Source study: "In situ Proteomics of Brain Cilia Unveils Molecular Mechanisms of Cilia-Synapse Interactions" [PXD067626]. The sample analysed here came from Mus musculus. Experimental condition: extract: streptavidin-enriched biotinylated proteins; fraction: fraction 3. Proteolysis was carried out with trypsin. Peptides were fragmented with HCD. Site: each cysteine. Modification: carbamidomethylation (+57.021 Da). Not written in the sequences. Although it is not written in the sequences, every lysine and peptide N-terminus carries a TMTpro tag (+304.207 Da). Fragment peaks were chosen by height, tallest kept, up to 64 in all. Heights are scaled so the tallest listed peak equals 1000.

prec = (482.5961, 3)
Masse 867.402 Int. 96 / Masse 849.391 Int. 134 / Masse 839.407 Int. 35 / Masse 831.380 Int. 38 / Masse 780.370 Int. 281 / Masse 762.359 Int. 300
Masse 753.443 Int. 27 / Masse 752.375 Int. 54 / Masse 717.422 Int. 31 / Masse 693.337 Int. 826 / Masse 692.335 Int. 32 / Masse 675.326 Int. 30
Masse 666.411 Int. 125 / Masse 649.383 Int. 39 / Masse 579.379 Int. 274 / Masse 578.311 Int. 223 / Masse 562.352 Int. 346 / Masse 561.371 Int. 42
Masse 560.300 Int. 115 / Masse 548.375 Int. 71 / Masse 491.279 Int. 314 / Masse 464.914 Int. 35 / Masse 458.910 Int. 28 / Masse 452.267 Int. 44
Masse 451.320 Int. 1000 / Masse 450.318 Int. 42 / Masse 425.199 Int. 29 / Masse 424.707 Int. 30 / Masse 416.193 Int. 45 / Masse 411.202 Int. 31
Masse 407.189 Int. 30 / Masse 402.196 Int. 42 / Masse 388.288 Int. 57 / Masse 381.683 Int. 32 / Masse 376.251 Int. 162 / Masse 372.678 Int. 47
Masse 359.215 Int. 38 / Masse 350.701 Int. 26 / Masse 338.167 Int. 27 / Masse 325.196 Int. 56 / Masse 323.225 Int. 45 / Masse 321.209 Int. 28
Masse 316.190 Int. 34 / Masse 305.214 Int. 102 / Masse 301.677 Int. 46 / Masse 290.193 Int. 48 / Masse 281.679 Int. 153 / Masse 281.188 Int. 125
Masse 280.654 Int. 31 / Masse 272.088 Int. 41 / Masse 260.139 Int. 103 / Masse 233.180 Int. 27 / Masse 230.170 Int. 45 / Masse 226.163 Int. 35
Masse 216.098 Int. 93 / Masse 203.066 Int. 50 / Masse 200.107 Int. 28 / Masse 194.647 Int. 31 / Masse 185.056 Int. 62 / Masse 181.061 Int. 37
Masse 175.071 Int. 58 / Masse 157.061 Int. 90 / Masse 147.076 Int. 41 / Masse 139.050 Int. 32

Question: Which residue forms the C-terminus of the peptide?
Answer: Lysine, K.

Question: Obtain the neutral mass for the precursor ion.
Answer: 1444.766 Da, the result of (m/z minus 1.00728) times 3.

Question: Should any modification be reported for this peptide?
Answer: No, none to report.

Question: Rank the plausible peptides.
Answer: ADSDSSQK
Conf.: 99%

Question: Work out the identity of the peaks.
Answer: y1 (451.320) | y1++ (226.163) | y2 (579.379) | y2++ (290.193) | y3 (666.411) | y4 (753.443) | b1 (376.251) | b2 (491.279) | b3 (578.311) | b4 (693.337) | b5 (780.370) | b6 (867.402) | y2-H2O (561.371) | y2-NH3 (562.352) | y2-NH3++ (281.679) | y3-NH3 (649.383) | y3-NH3++ (325.196) | b3-H2O (560.300) | b4-H2O (675.326) | b5-H2O (762.359) | b6-H2O (849.391) | a5 (752.375) | a6 (839.407) | internal SS-CO (147.076) | internal SS-H2O (157.061) | internal SS (175.071) | internal DS-H2O (185.056) | internal DS (203.066) | internal SQ (216.098) | tag ion (305.214)

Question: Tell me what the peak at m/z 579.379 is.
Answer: At m/z 579.379: y2, corresponding to the last 2 residues (QK), charge 1+.

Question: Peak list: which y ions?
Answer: y1, y2, y3 and y4.

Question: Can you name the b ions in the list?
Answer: b1, b2, b3, b4, b5 and b6.